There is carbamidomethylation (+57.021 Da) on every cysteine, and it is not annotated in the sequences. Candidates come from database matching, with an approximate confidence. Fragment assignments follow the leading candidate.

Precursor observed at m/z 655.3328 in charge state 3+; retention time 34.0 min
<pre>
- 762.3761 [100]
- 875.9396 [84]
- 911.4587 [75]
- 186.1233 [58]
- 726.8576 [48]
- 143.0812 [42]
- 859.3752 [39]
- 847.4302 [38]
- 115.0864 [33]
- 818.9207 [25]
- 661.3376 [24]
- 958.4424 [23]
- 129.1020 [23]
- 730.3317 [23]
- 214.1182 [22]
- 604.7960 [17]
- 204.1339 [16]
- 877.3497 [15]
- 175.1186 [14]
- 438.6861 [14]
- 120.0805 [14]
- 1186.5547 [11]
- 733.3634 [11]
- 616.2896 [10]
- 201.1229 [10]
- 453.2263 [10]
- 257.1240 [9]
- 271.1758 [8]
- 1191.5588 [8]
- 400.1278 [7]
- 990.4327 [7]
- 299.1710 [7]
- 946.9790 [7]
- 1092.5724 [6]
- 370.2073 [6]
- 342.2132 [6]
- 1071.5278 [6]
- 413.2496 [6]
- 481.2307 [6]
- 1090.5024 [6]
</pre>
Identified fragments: y1+ (175.12); y6+ (733.36); y10++ (604.80); y11++ (661.34); y12++ (726.86); y13++ (762.38); y14++ (818.92); y15++ (847.43); y16++ (875.94); y17++ (911.46); y18++ (946.98); b2+ (143.08); b3+ (214.12); y9-NH3+ (1090.50); y10-NH3+ (1191.56); a2+ (115.09); a3+ (186.12); internal AAGG (257.12); internal AGGL (299.17)
Shortlist:
  AAAGGLAMLTSMRPTLCSR | 99%
Modified residues: only the fixed ones
Monoisotopic mass: 1962.9802 Da
Precursor error: -1.8 ppm
Intensity explained: 70%
Bonds covered: 11 of 18
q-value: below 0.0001
Order not shown by the fragments: T10-R13, P14-S18

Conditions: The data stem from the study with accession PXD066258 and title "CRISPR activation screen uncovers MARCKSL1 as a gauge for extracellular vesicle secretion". The sample material stems from Homo sapiens. Peptides were generated by digestion with trypsin. Fragmentation was done with HCD.